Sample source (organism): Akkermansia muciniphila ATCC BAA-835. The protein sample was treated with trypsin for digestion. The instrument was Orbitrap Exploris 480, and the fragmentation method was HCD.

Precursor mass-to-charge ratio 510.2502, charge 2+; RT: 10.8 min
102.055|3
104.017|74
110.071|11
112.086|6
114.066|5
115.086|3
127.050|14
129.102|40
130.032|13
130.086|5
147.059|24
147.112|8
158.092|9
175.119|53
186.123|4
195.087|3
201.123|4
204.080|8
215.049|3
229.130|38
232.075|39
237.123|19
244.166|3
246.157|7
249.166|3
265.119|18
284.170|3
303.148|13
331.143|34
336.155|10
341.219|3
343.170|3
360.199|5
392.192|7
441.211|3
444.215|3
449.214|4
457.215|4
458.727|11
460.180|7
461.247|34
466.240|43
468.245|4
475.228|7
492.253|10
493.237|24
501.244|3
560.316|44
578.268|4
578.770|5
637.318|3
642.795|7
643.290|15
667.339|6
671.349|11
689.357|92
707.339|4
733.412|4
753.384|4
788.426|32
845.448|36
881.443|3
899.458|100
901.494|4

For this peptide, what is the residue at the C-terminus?
R, arginine.

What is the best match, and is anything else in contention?
C[Propionamide]GVEVTNAR, probable, 90%

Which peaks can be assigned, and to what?
mz,ion
102.055,immonium E
112.086,immonium R-NH3
147.059,a1
158.092,y1-NH3
175.119,y1
201.123,int. VT
204.080,a2
229.130,y2-NH3
232.075,b2
246.157,y2
303.148,a3
331.143,b3
343.170,y3-NH3
360.199,y3
461.247,y4
501.244,prec-H2O^2
560.316,y5
671.349,y6-H2O
689.357,y6
788.426,y7
845.448,y8